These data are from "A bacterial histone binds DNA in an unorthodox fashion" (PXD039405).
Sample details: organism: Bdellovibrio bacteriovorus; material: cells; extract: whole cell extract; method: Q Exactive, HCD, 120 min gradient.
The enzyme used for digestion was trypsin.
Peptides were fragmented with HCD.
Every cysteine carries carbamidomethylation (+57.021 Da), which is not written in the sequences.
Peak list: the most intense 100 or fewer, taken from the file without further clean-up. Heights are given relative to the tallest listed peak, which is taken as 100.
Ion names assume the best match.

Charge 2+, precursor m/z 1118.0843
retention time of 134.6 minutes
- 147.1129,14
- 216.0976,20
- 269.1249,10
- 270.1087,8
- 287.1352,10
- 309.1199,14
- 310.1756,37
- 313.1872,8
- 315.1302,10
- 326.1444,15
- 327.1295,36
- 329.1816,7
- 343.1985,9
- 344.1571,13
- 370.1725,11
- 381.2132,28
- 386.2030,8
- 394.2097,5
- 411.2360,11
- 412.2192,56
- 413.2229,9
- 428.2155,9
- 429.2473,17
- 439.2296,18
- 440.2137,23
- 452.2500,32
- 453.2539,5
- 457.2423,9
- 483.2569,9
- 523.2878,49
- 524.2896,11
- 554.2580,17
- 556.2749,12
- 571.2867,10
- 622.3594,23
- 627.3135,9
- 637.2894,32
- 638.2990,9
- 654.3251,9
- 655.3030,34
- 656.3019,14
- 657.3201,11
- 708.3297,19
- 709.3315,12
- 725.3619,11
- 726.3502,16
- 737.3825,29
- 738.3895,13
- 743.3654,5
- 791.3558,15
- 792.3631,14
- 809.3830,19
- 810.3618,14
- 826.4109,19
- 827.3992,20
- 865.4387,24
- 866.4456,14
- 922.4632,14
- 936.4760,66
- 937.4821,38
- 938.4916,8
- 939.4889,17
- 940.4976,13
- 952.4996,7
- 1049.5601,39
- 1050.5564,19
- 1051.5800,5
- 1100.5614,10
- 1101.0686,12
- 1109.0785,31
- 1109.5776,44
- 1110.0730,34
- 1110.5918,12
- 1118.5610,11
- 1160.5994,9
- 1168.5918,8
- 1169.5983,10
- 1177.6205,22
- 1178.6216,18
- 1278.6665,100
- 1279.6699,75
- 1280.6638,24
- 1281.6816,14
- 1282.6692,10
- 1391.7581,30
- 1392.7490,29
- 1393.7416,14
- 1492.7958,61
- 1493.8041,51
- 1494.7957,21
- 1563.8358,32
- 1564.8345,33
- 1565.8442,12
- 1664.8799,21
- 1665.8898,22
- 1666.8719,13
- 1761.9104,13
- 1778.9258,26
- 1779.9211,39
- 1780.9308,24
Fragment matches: 147.1129 y1; 216.0976 internal NT; 269.1249 b3-H2O; 270.1087 b3-NH3; 287.1352 b3; 310.1756 y2; 313.1872 internal QIA; 315.1302 internal AQD; 326.1444 b4-H2O; 327.1295 b4-NH3; 329.1816 internal INT; 343.1985 internal ITQ; 344.1571 b4; 381.2132 y3; 386.2030 internal TGIN; 428.2155 internal IAQD; 429.2473 a5; 439.2296 b5-H2O; 440.2137 b5-NH3; 452.2500 y4; 453.2539 y4 isotope; 457.2423 b5; 523.2878 y5; 524.2896 y5 isotope; 554.2580 b6-NH3; 571.2867 b6; 622.3594 y6; 654.3251 b7-H2O; 655.3030 b7-NH3; 656.3019 b7-NH3 isotope; 725.3619 b8-H2O; 726.3502 b8-NH3; 737.3825 y7; 738.3895 y7 isotope; 743.3654 b8; 826.4109 b9-H2O; 827.3992 b9-NH3; 865.4387 y8; 866.4456 y8 isotope; 936.4760 y9; 937.4821 y9 isotope; 938.4916 y9 2nd isotope; 939.4889 b10-H2O; 940.4976 b10-H2O isotope; 1049.5601 y10; 1050.5564 y10 isotope; 1109.0785 p-H2O 2+; 1109.5776 p-H2O 2+ isotope; 1110.0730 p-H2O 2+ 2nd isotope; 1160.5994 y11-NH3; 1168.5918 b12-H2O; 1169.5983 b12-H2O isotope; 1177.6205 y11; 1178.6216 y11 isotope; 1278.6665 y12; 1279.6699 y12 isotope; 1280.6638 y12 2nd isotope; 1282.6692 b13-NH3; 1391.7581 y13; 1492.7958 y14; 1493.8041 y14 isotope; 1494.7957 y14 2nd isotope; 1563.8358 y15; 1564.8345 y15 isotope; 1565.8442 y15 2nd isotope; 1664.8799 y16; 1665.8898 y16 isotope; 1761.9104 y17-NH3; 1778.9258 y17; 1779.9211 y17 isotope; 1780.9308 y17 2nd isotope
Shortlist: {"QGTGINTATITQIAQDVAAAYK": 0.99}
Mods: none | Matched intensity: 80% | Cleavages seen: 19 of 21 | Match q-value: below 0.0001 | Protein match: Uridylate kinase (pyrH, Q6MGY5) | Protein's organism: Bdellovibrio bacteriovorus | Precursor neutral mass: 2234.154 Da